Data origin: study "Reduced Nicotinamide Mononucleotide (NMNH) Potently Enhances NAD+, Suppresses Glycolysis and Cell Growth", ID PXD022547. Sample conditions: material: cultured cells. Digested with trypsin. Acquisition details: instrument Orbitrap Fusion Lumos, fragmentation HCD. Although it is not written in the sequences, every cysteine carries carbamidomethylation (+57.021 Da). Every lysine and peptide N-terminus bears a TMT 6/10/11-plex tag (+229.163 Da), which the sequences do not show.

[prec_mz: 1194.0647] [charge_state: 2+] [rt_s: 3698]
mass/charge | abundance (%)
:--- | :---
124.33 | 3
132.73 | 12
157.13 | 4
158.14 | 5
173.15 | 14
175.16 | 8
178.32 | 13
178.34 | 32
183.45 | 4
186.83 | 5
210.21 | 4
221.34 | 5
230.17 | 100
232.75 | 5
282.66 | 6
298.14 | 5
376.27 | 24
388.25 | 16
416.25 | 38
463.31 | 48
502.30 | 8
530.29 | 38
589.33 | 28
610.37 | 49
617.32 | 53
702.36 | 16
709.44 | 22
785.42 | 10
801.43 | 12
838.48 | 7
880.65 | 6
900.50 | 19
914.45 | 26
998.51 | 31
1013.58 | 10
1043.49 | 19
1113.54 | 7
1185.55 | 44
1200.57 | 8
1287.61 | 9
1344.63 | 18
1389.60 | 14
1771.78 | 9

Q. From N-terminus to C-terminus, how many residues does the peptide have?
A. It has 17 residues.

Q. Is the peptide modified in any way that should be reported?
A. Negative.

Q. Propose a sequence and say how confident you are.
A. WNSPAEEGSSDCEVFSK, confident, 99%

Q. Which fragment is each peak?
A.
230.17,whole tag
298.14,int PAE
376.27,y1
388.25,a1
416.25,b1
463.31,y2
502.30,a2
530.29,b2
589.33,a3
610.37,y3
617.32,b3
709.44,y4
785.42,b5
838.48,y5
914.45,b6
998.51,y6
1043.49,b7
1113.54,y7
1185.55,precursor-NH3²⁺
1200.57,y8
1287.61,y9
1344.63,y10
1389.60,b11

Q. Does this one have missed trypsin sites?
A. Count: 0.

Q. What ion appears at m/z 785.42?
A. What appears at m/z 785.42 is b5, namely the first 5 residues (WNSPA), charge 1+.